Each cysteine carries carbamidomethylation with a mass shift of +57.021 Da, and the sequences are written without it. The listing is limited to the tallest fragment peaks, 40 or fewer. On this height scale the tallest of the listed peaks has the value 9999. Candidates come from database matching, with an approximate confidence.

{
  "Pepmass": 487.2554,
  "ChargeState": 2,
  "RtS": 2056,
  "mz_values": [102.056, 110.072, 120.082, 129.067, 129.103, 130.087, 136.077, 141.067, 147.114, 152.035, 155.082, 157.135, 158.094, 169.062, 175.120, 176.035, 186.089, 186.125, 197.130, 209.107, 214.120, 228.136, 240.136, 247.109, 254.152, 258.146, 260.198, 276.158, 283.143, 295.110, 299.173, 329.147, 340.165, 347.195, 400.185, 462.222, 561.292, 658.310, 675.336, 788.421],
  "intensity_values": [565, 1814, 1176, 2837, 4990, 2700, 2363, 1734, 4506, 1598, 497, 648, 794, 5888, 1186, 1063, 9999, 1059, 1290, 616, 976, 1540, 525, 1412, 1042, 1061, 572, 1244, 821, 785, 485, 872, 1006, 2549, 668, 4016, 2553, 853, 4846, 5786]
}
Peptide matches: {"GQLNVDAEK": "99%"}
PTMs: none; Cleavages seen: 7 of 8; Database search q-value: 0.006; Order not fixed by the main ion series: G1-Q2
What each peak is: 186.089 -> b2 | 169.062 -> b2-NH3 | 788.421 -> y7 | 129.103 -> y1-H2O | 675.336 -> y6 | 147.114 -> y1 | 462.222 -> y4 | 130.087 -> y1-NH3 | 561.292 -> y5 | 347.195 -> y3 | 228.136 -> LN internal | 276.158 -> y2 | 258.146 -> y2-H2O | 186.125 -> NV-CO internal | 214.120 -> NV internal | 329.147 -> NVD internal | 658.310 -> y6-NH3 | 158.094 -> a2 | 400.185 -> NVDA internal | 102.056 -> immonium E | 299.173 -> b3

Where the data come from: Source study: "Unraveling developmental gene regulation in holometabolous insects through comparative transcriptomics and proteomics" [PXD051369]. Sample: Bombyx mori. Conditions of this sample: material: whole animal; time: egg, freshly laid (white); stage: egg. Proteins were cut into peptides with trypsin. MS instrument: Orbitrap Exploris 480 | fragmentation: HCD.